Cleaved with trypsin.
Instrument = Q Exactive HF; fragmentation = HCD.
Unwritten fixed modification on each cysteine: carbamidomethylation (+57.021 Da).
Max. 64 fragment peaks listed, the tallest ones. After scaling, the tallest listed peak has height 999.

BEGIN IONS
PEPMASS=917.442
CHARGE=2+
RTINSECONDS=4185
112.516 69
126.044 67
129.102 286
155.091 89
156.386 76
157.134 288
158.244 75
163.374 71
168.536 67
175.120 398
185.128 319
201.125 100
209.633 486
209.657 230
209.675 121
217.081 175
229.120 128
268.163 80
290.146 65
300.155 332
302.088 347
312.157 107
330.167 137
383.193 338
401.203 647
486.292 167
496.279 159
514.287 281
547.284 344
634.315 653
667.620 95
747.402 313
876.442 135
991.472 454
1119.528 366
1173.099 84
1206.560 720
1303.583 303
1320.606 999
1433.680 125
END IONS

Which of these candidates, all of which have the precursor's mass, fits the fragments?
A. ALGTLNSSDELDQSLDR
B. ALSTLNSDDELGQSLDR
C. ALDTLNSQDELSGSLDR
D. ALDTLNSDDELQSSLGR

C
Matches (b and y ions) = 3 for A, 4 for B, 15 for C and 9 for D.

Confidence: very high
Ions assigned: {"157.13": "a2", "175.12": "y1", "185.13": "b2", "201.13": "int. LS", "217.08": "int. DT", "229.12": "int. LD", "290.15": "y2", "300.16": "b3", "312.16": "int. LDT-18", "330.17": "int. LDT", "383.19": "b4-18", "401.20": "b4", "486.29": "a5", "496.28": "b5-18", "514.29": "b5", "547.28": "y5", "634.32": "y6", "747.40": "y7", "876.44": "y8", "991.47": "y9", "1119.53": "y10", "1206.56": "y11", "1303.58": "y12-17", "1320.61": "y12", "1433.68": "y13"}